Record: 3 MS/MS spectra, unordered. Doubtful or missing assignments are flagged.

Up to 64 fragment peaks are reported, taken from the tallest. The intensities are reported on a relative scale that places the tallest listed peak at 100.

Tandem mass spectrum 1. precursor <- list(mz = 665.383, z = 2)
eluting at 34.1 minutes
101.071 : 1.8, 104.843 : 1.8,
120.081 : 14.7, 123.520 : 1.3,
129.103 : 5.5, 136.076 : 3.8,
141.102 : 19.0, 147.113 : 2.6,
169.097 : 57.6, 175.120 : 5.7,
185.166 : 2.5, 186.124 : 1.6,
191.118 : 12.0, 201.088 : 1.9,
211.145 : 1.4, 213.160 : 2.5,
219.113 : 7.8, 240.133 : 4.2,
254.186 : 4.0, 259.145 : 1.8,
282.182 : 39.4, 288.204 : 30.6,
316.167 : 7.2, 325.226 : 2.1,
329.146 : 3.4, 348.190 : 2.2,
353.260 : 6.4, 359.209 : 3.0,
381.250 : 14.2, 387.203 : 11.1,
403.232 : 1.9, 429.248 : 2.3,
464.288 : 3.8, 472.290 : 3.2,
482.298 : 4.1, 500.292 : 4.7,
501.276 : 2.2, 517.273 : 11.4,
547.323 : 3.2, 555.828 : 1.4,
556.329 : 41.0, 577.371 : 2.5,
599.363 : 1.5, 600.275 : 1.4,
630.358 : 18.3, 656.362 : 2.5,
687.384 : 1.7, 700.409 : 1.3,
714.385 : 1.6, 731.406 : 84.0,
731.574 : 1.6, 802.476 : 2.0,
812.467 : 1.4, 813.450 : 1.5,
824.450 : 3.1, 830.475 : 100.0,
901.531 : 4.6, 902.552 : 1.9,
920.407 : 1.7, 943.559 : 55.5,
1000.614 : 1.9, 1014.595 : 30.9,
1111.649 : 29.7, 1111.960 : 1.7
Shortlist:
1. FAPAIVTINDLR: confident, 99%
Matched peaks: Imm-F (120.081), int. AP-CO (141.102), int. AP (169.097), y1 (175.120), int. IV-CO (185.166), a2 (191.118), int. IV (213.160), b2 (219.113), int. APA (240.133), int. PAI (282.182), y2 (288.204), b3 (316.167), a4 (359.209), int. PAIV (381.250), b4 (387.203), y3 (403.232), a5 (472.290), int. PAIVT (482.298), b5 (500.292), y4 (517.273), y10-H2O²⁺ (547.323), y10²⁺ (556.329), b6 (599.363), y5 (630.358), b7 (700.409), y6-NH3 (714.385), y6 (731.406), y7-H2O (812.467), y7-NH3 (813.450), y7 (830.475), y8 (943.559), y9 (1014.595), y10 (1111.649)

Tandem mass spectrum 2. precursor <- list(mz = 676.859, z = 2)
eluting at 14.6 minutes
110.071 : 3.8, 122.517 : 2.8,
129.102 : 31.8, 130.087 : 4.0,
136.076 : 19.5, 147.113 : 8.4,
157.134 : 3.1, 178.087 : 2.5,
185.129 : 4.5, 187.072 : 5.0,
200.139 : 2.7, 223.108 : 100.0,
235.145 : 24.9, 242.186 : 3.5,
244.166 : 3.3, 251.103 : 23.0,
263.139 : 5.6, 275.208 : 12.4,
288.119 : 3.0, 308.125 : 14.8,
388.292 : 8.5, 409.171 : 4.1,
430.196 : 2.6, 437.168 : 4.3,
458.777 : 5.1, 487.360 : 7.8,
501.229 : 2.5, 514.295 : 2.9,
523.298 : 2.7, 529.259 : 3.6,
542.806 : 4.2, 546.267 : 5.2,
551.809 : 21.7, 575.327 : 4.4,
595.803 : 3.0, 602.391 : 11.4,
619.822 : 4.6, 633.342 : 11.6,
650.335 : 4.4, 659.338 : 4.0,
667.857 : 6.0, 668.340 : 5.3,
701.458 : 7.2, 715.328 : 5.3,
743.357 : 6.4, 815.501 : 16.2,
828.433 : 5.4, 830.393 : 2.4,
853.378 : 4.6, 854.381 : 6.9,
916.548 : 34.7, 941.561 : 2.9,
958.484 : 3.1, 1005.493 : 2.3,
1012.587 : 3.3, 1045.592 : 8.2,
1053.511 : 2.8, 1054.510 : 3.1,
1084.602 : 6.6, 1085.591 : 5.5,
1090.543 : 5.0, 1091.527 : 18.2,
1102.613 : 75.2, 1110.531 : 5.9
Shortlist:
1. SYGETNVDVIKK: tentative, 50%
2. SYGETNVDVLKK: tentative, 50%
Matched peaks for the first candidate: y1-H2O (129.102), y1-NH3 (130.087), Imm-Y (136.076), y1 (147.113), int. GE (187.072), a2 (223.108), int. IK (242.186), b2 (251.103), y2 (275.208), int. GET (288.119), b3 (308.125), y3 (388.292), a4 (409.171), int. TNVD (430.196), b4 (437.168), y8²⁺ (458.777), y4 (487.360), y9-H2O²⁺ (514.295), y9²⁺ (523.298), y10-H2O²⁺ (542.806), y10²⁺ (551.809), y5 (602.391), y11²⁺ (633.342), precursor-H2O²⁺ (667.857), precursor-NH3²⁺ (668.340), y6 (701.458), y7 (815.501), y8 (916.548), y9 (1045.592), y10-H2O (1084.602), y10-NH3 (1085.591), y10 (1102.613)

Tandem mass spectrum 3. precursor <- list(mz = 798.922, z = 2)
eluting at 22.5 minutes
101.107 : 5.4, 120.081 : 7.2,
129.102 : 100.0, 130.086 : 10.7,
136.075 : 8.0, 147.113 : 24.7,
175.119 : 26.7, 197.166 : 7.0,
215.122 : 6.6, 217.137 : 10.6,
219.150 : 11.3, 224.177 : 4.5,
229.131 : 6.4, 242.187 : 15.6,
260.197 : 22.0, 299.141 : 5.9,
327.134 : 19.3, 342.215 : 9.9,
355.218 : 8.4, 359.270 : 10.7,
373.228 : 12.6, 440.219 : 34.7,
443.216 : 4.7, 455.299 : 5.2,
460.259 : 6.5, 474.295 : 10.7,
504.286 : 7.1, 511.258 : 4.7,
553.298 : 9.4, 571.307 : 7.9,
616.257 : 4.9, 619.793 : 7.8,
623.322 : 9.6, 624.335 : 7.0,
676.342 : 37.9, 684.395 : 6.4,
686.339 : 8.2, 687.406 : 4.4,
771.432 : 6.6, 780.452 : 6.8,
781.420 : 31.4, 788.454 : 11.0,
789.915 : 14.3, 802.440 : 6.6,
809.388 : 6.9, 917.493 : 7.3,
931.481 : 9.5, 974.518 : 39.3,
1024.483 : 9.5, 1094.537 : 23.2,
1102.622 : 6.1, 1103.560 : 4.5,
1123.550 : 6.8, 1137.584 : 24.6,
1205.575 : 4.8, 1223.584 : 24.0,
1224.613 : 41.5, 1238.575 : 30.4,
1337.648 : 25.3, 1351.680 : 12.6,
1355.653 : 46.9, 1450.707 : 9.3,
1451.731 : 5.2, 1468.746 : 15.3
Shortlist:
1. KLMSYGETNVDVIK: tentative, 50%
2. KLMSYGETNVDVLK: tentative, 50%
Matched peaks for the first candidate: a1 (101.107), y1-H2O (129.102), y1-NH3 (130.086), Imm-Y (136.075), y1 (147.113), b2-H2O (224.177), b2 (242.187), y2 (260.197), b3-H2O (355.218), y3 (359.270), b3 (373.228), b4 (460.259), y4 (474.295), b11²⁺ (619.793), b5 (623.322), y6 (687.406), y7-NH3 (771.432), y7 (788.454), precursor-H2O²⁺ (789.915), b7 (809.388), y8 (917.493), y9 (974.518), b9 (1024.483), b10 (1123.550), y10 (1137.584), y11 (1224.613), b11 (1238.575), b12 (1337.648), y12 (1355.653), y13 (1468.746)

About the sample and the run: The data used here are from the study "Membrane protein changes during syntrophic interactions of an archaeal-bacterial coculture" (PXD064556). The study's record names Nitratidesulfovibrio vulgaris str. Hildenborough and Methanococcus maripaludis S2. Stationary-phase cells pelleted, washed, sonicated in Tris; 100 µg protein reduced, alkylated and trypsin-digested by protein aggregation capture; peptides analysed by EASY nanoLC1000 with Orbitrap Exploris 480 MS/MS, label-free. Recorded for this sample: treatment: monoculture; material: whole cells; medium: CCMA medium, anaerobic, 37 °C; time: stationary phase. For digestion, trypsin was used. Instrument: Orbitrap Exploris 480, HCD.